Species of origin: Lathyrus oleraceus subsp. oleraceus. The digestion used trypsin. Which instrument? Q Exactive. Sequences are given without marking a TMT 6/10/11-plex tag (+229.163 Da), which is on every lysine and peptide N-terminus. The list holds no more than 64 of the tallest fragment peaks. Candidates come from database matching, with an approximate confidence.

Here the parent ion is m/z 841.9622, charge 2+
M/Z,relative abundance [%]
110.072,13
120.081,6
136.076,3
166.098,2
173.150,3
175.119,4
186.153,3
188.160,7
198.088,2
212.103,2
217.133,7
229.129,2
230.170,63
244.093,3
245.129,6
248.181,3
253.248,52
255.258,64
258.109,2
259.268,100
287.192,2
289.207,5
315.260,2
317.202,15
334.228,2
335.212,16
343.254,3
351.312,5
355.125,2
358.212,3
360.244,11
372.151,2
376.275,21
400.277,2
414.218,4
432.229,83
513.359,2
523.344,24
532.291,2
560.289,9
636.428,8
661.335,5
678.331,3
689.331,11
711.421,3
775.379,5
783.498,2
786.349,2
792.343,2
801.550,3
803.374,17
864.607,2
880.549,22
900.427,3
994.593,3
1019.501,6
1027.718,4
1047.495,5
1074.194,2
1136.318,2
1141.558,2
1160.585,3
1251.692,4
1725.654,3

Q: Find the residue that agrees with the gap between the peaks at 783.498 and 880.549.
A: Gap 97.051: proline (P), residue mass 97.053.

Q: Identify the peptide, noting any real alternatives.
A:
* SDQENPFIFK [99%]

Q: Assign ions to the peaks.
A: 120.081 (F immonium) | 230.170 (whole tag) | 289.207 (a1) | 317.202 (b1) | 358.212 (internal PFI) | 372.151 (internal QEN) | 376.275 (y1) | 414.218 (b2-H2O) | 432.229 (b2) | 523.344 (y2) | 532.291 (a3) | 560.289 (b3) | 636.428 (y3) | 661.335 (a4) | 689.331 (b4) | 775.379 (a5) | 783.498 (y4) | 786.349 (b5-NH3) | 803.374 (b5) | 880.549 (y5) | 900.427 (b6) | 994.593 (y6) | 1019.501 (a7) | 1047.495 (b7) | 1160.585 (b8) | 1251.692 (y8)

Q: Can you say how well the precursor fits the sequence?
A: The calculated value is m/z 841.9613, and the resulting error is +1.0 ppm.

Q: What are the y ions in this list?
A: y1, y2, y3, y4, y5, y6 and y8.

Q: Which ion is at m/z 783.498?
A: m/z 783.498 is assigned as y4, that is, the last 4 residues (FIFK), charge 1+.